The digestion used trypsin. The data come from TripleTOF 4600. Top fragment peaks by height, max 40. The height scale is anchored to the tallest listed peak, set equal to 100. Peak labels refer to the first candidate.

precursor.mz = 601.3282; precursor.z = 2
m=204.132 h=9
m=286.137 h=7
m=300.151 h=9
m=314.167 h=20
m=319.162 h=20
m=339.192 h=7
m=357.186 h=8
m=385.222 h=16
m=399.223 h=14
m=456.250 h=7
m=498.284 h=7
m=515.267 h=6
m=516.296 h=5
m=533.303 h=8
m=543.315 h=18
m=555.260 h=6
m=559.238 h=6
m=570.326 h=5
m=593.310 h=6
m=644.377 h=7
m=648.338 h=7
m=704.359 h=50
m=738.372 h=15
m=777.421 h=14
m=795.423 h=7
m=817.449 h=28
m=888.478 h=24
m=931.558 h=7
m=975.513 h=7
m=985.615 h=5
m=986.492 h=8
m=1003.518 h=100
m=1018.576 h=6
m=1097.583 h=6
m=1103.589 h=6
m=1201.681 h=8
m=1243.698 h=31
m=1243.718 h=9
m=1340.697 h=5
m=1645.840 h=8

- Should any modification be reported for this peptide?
  No.

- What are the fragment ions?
  204.132 → y2
319.162 → y3
533.303 → y5
704.359 → y7
817.449 → y8
888.478 → y9
1003.518 → y10
314.167 → b3
498.284 → b5
986.492 → y10-NH3
399.223 → VDAL internal

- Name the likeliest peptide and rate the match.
  VVDALGNTIDGK
Certainty: firm, 99%
Other contenders: none close